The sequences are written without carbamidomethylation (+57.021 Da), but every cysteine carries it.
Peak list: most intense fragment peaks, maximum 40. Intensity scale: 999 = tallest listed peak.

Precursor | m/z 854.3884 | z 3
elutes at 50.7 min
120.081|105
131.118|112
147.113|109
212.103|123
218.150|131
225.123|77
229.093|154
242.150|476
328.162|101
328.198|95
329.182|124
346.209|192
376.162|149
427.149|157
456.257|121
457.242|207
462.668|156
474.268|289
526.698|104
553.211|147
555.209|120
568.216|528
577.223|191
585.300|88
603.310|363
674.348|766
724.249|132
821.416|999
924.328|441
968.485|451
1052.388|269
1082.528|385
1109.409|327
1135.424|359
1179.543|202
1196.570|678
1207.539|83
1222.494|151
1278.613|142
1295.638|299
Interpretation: LQVSNEEAQTLVNNFFAEQQAK + an iron(III) ion in place of three protons (+52.911 Da) (site open)
Est. probability: 0.90
What each peak is: 120.081 imm. F, 147.113 y1, 218.150 y2, 225.123 b2-NH3, 229.093 internal NN, 242.150 b2, 328.162 internal VNN, 328.198 y3-H2O, 329.182 y3-NH3, 346.209 y3, 376.162 internal NNF, 456.257 y4-H2O, 457.242 y4-NH3, 474.268 y4, 585.300 y5-H2O, 603.310 y5, 674.348 y6, 724.249 b6, 821.416 y7, 924.328 b8, 968.485 y8, 1052.388 b9, 1082.528 y9, 1135.424 b10-H2O, 1179.543 y10-NH3, 1196.570 y10, 1278.613 y11-NH3, 1295.638 y11

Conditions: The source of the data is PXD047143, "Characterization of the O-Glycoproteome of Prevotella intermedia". Organism(s): Prevotella intermedia ATCC 25611 = DSM 20706. Recorded for this sample: strain: ATCC 25611. Digestion was done with trypsin. Spectra from Orbitrap Fusion Lumos, fragmentation method HCD.